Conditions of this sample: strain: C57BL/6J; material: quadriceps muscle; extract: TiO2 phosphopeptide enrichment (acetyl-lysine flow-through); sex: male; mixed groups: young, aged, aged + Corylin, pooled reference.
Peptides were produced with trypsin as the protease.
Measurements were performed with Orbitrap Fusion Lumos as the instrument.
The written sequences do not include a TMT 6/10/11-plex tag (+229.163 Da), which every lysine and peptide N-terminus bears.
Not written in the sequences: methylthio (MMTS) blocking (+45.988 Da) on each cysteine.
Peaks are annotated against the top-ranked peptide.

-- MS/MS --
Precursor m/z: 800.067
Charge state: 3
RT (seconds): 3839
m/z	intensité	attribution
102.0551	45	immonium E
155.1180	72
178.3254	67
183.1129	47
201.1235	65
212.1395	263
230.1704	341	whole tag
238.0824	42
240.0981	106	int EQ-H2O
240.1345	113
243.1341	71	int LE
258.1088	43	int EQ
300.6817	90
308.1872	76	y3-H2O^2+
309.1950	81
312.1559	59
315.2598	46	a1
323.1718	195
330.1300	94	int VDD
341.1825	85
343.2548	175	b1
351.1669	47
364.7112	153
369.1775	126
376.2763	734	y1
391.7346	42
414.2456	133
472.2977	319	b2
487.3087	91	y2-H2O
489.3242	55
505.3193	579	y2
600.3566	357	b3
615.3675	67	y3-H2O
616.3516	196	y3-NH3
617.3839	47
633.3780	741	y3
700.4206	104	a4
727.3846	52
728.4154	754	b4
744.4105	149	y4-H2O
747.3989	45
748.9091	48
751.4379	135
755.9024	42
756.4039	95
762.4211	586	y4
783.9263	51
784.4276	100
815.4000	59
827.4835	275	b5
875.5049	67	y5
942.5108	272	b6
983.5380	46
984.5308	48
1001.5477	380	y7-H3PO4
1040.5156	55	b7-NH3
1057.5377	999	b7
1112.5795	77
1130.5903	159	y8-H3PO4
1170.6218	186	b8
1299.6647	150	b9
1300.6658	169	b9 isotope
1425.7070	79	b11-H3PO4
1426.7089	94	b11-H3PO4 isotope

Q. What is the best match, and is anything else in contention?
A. LEQQVDDLEGS[+79.9663]LEQEK
Reliability: near certain
Not ruled out: none close